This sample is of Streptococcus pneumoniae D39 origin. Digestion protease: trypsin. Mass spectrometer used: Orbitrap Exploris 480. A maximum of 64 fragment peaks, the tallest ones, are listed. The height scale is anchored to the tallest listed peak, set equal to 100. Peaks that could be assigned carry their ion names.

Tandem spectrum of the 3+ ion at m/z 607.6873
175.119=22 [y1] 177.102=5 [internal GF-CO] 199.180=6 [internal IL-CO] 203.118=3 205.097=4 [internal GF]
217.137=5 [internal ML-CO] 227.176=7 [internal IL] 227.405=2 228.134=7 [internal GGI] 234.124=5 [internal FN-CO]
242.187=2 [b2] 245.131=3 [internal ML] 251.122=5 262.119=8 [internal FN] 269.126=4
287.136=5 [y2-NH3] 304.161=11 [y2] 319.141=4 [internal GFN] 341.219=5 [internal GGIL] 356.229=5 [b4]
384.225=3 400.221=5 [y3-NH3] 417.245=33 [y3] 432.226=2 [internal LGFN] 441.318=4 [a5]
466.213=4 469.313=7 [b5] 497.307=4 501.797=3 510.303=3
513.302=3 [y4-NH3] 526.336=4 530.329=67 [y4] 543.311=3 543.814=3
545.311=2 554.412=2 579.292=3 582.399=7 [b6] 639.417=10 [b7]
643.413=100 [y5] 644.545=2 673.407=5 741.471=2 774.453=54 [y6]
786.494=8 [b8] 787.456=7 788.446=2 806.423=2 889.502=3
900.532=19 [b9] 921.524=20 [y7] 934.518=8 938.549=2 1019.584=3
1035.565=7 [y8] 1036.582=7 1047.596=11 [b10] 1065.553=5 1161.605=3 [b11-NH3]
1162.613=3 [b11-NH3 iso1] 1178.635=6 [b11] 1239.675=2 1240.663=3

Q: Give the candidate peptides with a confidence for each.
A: IKGGILGFNFMLLLER (confident)